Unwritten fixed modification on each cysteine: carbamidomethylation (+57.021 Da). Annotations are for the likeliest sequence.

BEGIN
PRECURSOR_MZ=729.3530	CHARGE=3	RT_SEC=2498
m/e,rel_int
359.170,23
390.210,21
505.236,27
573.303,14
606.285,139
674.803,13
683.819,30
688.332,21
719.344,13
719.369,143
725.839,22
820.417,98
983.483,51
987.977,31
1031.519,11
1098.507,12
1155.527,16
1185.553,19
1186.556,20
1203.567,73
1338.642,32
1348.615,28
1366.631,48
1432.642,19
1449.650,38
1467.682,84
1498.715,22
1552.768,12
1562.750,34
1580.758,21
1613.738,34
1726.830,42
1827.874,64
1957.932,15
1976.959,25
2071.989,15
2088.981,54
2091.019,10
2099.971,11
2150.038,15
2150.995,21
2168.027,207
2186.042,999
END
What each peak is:
ion	m/z
y3 +NTR	390.210
y4 +D	505.236
y5 +T	606.285
y6 +I	719.369
y7 +T	820.417
y8 +Y	983.483
y9 +D	1098.507
y10 +G	1155.527
y13 +KNT	1498.715
y14 +D	1613.738
y15 +L	1726.830
y16 +T	1827.874
y17++ +F	987.977
y18 +N	2088.981
b3 +PNF	359.170
b5 +TL	573.303
b6 +D	688.332
b9 +KNT	1031.519
b11 +GD	1203.567
b12 +Y	1366.631
b12++	683.819
b13 +T	1467.682
b14 +I	1580.758
y17-NH3	1957.932
b11-H2O	1185.553
b12-H2O	1348.615
b13-H2O	1449.650
b14-H2O	1562.750
a12	1338.642
a14	1552.768
parent	2186.042
b11-H2O iso1	1186.556
Call: PNFTLDKNTGDYTITDNTR (prob. 0.99)
Modifications: none | Calculated mass: 2185.0287 Da | Intensity explained: 86% | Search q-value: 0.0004 | Measured neutral mass: 2185.037 Da | Termini: one end was not made by the enzyme | Order not fixed by the main ion series: K7-T9, N17-R19

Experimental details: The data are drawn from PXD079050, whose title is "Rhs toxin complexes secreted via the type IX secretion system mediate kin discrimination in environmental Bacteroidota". The sample was obtained from Chryseobacterium nematophagum. Sample details: material: culture supernatant (secreted proteins); genotype: wild type; time: overnight culture; extract: TCA precipitation. For digestion, trypsin was used. The peptides were measured on timsTOF HT.